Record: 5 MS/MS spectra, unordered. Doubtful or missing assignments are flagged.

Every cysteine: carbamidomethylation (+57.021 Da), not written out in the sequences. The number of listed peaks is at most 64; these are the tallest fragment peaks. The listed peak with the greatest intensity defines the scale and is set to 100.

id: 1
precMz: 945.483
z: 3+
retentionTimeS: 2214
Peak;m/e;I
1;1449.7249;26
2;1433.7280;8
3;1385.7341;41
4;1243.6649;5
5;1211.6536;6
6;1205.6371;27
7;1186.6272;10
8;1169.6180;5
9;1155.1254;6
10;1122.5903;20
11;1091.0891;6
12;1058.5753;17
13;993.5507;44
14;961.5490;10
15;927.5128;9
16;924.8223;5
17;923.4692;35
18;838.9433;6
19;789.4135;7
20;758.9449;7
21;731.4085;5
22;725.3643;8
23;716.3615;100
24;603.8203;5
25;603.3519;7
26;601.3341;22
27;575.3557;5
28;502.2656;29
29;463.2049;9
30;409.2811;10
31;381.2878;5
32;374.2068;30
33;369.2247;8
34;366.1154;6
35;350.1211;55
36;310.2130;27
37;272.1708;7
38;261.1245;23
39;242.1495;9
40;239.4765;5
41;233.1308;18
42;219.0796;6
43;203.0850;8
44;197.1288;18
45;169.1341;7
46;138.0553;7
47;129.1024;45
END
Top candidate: M[+15.9949]AMLQEEPVIVKPM[+15.9949]PGKPNTQNPPR
Certainty: possible, 50%
Lower-ranked matches: MAM[+15.9949]LQEEPVIVKPM[+15.9949]PGKPNTQNPPR [possible, 45%]
These differ only in where the modification sits.
Protein match: Transport and Golgi organization protein 1 homolog (MIA3, Q5JRA6); Residues: 1633-1657; Species: Homo sapiens
Assignments, taking the likeliest candidate: {"int PV-CO": 169.1341, "int PV": 197.1288, "int AM": 203.0850, "b2": 219.0796, "int LQ": 242.1495, "y2": 272.1708, "int PVI": 310.2130, "b3": 350.1211, "y3": 369.2247, "int PVIV": 409.2811, "b4": 463.2049, "y13-H2O²⁺": 716.3615, "y13²⁺": 725.3643, "y14²⁺": 789.4135, "y15²⁺": 838.9433, "y8": 923.4692, "y18-CH4SO²⁺": 961.5490, "y18²⁺": 993.5507, "y20²⁺": 1122.5903, "y21²⁺": 1186.6272, "y11": 1205.6371, "y13-CH4SO": 1385.7341, "y13": 1449.7249}

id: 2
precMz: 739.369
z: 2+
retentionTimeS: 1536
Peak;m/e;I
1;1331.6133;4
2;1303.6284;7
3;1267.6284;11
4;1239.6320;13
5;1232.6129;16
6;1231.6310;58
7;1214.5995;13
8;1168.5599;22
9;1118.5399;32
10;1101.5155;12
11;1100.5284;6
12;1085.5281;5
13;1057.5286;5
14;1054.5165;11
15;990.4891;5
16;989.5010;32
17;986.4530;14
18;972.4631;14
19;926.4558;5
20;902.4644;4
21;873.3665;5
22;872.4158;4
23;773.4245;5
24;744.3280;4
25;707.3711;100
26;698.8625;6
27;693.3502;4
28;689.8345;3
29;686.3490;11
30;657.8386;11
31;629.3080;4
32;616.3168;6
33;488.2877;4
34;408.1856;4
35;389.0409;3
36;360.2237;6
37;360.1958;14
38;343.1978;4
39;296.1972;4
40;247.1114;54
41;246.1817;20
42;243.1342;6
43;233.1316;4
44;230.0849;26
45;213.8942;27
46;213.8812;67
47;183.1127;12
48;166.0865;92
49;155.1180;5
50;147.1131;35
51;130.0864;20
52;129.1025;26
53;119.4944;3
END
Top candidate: VM[+15.9949]LESEREQNVK
Certainty: confident, 99%
Lower-ranked matches: n/a
Modified residues: oxidation on M2; Matched intensity: 61%; Protein match: Transport and Golgi organization protein 1 homolog (MIA3, Q5JRA6); Residues: 1288-1299; Species: Homo sapiens; Order taken from the database: R7-E8
Assignments: {"y1-H2O": 129.1025, "y1-NH3": 130.0864, "y1": 147.1131, "b2-CH4SO": 183.1127, "y2": 246.1817, "b2": 247.1114, "b3-CH4SO": 296.1972, "y3-NH3": 343.1978, "b3": 360.1958, "y3": 360.2237, "y4": 488.2877, "y10²⁺": 616.3168, "y11-CH4SO²⁺": 657.8386, "y11²⁺": 689.8345, "prec-CH4SO²⁺": 707.3711, "y6": 773.4245, "y7": 902.4644, "b8-CH4SO": 926.4558, "y8": 989.5010, "b9-CH4SO": 1054.5165, "y9-H2O": 1100.5284, "y9-NH3": 1101.5155, "y9": 1118.5399, "b10-CH4SO": 1168.5599, "y10-NH3": 1214.5995, "y10": 1231.6310, "b11-CH4SO": 1267.6284, "a11": 1303.6284, "b11": 1331.6133}

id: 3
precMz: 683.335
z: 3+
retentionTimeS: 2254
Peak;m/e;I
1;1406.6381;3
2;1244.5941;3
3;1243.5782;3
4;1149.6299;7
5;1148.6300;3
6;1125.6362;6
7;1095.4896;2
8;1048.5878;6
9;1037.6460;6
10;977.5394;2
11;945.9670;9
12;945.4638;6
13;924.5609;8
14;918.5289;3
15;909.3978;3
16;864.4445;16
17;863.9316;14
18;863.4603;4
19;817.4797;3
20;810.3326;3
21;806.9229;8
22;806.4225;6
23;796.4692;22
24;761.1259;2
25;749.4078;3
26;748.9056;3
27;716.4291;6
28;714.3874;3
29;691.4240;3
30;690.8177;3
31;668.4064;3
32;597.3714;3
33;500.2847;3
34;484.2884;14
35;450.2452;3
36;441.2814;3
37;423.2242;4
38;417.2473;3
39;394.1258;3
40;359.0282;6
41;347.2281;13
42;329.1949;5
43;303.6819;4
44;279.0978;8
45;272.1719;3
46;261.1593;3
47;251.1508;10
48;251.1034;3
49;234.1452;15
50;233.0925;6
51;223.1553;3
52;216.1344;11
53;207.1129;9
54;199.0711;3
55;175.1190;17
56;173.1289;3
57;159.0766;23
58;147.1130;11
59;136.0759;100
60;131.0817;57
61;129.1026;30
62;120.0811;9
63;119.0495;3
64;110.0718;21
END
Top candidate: SAYDDTENDLKGAAIHISK
Certainty: confident, 99%
Lower-ranked matches: n/a
Modified residues: none; Matched intensity: 71%; Protein match: Transport and Golgi organization protein 1 homolog (MIA3, Q5JRA6); Residues: 519-537; Species: Homo sapiens; Order taken from the database: S1-A2, T6-D9, G12-A13
Assignments: {"imm H": 110.0718, "y1-H2O": 129.1026, "a2": 131.0817, "imm Y": 136.0759, "y1": 147.1130, "b2": 159.0766, "y2-H2O": 216.1344, "int IH-CO": 223.1553, "y2": 234.1452, "int YD-CO": 251.1034, "int IH": 251.1508, "int YD": 279.0978, "y3": 347.2281, "int YDD": 394.1258, "y4": 484.2884, "y5": 597.3714, "y6": 668.4064, "y14²⁺": 748.9056, "y14²⁺ isotope": 749.4078, "y8": 796.4692, "y15²⁺": 806.4225, "y15²⁺ isotope": 806.9229, "y16²⁺": 863.9316, "y9": 924.5609, "y17²⁺": 945.4638, "y17²⁺ isotope": 945.9670, "y10": 1037.6460}

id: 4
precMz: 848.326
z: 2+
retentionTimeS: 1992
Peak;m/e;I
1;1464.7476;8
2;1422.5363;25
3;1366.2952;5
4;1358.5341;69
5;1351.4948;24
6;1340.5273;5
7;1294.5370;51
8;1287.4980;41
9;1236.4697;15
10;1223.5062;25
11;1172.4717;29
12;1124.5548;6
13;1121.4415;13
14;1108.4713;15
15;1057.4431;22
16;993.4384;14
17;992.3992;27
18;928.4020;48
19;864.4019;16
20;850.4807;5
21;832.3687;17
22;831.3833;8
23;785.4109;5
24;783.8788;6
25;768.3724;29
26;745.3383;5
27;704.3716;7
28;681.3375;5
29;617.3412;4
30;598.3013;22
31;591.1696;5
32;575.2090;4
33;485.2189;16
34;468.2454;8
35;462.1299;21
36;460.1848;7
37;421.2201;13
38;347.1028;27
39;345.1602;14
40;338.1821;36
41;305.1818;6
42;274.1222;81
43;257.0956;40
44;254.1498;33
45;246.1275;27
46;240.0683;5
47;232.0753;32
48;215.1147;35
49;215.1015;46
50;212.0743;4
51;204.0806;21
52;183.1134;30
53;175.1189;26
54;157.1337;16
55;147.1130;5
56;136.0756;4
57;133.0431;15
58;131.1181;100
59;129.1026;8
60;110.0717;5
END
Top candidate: LCADDECSM[+15.9949]LM[+15.9949]YR
Certainty: confident, 99%
Lower-ranked matches: n/a
Modified residues: oxidation on M9 and oxidation on M11; Matched intensity: 54%; Protein match: Transport and Golgi organization protein 1 homolog (MIA3, Q5JRA6); Residues: 37-49; Species: Homo sapiens; Order taken from the database: L1-C2
Assignments: {"imm C(cam)": 133.0431, "imm Y": 136.0756, "y1": 175.1189, "a2": 246.1275, "b2": 274.1222, "y2": 338.1821, "b3": 345.1602, "int CAD": 347.1028, "y3-CH4SO": 421.2201, "b4": 460.1848, "int CADD": 462.1299, "y3": 485.2189, "b5": 575.2090, "y4": 598.3013, "y5-CH4SO": 681.3375, "y5": 745.3383, "y6-CH4SO": 768.3724, "y6": 832.3687, "y7-CH4SO": 928.4020, "y7": 992.3992, "y8-CH4SO": 1057.4431, "y8": 1121.4415, "y9-CH4SO": 1172.4717, "y9": 1236.4697, "y10-CH4SO": 1287.4980, "y10": 1351.4948, "y11-CH4SO": 1358.5341, "y11": 1422.5363}

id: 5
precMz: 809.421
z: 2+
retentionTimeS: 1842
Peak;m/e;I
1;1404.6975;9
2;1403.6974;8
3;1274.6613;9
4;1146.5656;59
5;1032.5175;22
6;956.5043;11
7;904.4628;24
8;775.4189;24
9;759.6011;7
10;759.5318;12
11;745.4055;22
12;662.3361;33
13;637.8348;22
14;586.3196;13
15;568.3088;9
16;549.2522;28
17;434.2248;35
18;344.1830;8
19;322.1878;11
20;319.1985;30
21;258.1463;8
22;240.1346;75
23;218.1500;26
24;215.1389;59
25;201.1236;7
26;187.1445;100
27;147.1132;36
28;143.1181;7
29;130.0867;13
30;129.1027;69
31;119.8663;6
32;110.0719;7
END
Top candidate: TLEKNQEILDDTAK
Certainty: confident, 99%
Lower-ranked matches: n/a
Modified residues: none; Matched intensity: 91%; Protein match: Transport and Golgi organization protein 1 homolog (MIA3, Q5JRA6); Residues: 1271-1284; Species: Homo sapiens; Order taken from the database: T1-L2
Assignments: {"y1-H2O": 129.1027, "y1-NH3": 130.0867, "y1": 147.1132, "a2": 187.1445, "y2-NH3": 201.1236, "b2": 215.1389, "y2": 218.1500, "int EK-H2O": 240.1346, "int EK": 258.1463, "y3": 319.1985, "b3": 344.1830, "y4": 434.2248, "y5": 549.2522, "b5-H2O": 568.3088, "b5": 586.3196, "y11²⁺": 637.8348, "y6": 662.3361, "y7": 775.4189, "y8": 904.4628, "b8": 956.5043, "y9": 1032.5175, "y10": 1146.5656, "y11": 1274.6613, "y12": 1403.6974, "y12 isotope": 1404.6975}

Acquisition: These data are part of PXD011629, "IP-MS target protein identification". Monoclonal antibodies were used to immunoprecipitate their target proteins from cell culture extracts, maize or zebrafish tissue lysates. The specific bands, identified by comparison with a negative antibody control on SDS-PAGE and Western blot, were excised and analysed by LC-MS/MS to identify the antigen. Conditions of this sample: material: SDS-PAGE gel band of immunoprecipitate; treatment: immunoprecipitation with monoclonal antibody; extract: antibody pull-down, in-gel digest. Proteolysis: trypsin. Note that fragmentation was by HCD.